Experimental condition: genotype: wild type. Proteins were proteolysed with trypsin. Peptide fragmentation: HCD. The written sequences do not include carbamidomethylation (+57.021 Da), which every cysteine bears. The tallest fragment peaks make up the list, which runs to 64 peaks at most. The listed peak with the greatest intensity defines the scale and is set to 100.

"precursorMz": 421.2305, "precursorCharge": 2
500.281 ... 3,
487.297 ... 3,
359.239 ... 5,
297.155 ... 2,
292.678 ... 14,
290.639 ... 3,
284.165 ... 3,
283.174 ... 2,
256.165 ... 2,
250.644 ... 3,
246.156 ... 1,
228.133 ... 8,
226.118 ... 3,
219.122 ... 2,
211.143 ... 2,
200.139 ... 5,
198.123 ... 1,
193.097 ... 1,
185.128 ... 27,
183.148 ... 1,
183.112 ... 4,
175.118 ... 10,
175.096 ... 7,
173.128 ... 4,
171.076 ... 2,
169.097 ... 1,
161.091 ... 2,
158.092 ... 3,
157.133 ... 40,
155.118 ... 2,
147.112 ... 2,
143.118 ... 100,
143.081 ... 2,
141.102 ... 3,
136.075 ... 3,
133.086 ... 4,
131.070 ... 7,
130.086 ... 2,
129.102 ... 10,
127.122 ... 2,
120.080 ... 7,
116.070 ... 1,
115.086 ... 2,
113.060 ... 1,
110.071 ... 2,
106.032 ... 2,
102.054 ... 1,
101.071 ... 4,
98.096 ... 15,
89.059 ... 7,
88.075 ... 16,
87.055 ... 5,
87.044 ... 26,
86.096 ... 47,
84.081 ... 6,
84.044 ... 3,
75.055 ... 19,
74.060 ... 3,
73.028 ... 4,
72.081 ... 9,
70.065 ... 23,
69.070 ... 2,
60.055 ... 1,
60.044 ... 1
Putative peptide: no confident match
Observed mass: 840.446 Da